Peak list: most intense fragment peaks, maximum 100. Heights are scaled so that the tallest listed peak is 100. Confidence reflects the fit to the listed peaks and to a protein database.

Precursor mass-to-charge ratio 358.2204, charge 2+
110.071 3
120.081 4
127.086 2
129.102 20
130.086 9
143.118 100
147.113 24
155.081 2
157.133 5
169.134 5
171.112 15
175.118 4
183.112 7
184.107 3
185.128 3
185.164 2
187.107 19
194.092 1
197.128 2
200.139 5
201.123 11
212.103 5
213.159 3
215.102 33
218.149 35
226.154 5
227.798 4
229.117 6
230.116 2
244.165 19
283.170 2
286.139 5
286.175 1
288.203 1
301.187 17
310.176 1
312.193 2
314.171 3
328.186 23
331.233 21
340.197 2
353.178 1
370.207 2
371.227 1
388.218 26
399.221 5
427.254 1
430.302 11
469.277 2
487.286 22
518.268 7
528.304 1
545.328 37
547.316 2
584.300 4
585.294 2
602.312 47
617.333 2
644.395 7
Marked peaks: 147.113 y1, 218.149 y2, 331.233 y3, 430.302 y4, 545.328 y5, 644.395 y6, 171.112 b2, 286.139 b3, 129.102 y1-H2O, 130.086 y1-NH3, 200.139 y2-H2O, 201.123 y2-NH3, 528.304 y5-NH3, 143.118 a2, 157.133 internal-LA-CO, 185.128 internal-LA, 185.164 internal-VL-CO, 187.107 internal-VD-CO, 213.159 internal-VL, 215.102 internal-VD, 314.171 internal-VDV, 328.186 internal-DVL, 399.221 internal-DVLA, 427.254 internal-VDVL
First choice: AVDVLAK
P(correct): 99%
Elemental formula: C32H58N8O10 | Calculated mass: 714.4276 Da | Precursor mass error: -1.9 ppm | Bond coverage: 6 of 6 | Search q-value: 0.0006 | Taxon: Mus musculus | Observed mass: 714.426 Da

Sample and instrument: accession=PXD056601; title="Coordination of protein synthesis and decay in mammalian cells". Organism of origin: Mus musculus. Digestion was done with trypsin. The mass spectrometer used was Orbitrap Exploris 480, with HCD as the fragmentation method.